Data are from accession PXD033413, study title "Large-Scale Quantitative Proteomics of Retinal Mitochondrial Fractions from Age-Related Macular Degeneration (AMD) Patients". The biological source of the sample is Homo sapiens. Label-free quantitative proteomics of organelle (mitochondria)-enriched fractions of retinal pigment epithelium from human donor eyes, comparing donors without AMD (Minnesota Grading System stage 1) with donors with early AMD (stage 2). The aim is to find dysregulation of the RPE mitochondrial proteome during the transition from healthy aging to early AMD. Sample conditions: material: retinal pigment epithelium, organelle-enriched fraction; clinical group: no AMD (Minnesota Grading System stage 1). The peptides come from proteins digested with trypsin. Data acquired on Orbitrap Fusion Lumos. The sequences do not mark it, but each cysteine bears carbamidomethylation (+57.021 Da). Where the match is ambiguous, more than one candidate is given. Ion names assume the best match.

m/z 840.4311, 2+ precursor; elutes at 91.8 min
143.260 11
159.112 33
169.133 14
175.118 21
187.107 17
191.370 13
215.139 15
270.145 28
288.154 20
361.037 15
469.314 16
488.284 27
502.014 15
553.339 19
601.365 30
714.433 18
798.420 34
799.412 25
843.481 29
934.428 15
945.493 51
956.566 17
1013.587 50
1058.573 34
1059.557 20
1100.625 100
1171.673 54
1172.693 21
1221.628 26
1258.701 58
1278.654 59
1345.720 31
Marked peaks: 175.12 y1+, 488.28 y4+, 601.37 y5+, 843.48 y7+, 956.57 y8+, 1013.59 y9+, 1100.63 y10+, 1171.67 y11+, 1258.70 y12+, 1345.72 y13+
Interpretation: YGNSSASGIEILAIER - 99%
Chemical formula: C72H118N20O26
Mass error: -3.0 ppm
Share of listed intensity explained: 44%
Cleavages seen: 10 of 15
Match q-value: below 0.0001
Source protein: TBC1 domain family member 23 (TBC1D23, Q9NUY8)
Species: Homo sapiens
Residues whose order the peaks leave open: Y1-N3, E10-I11, A13-E15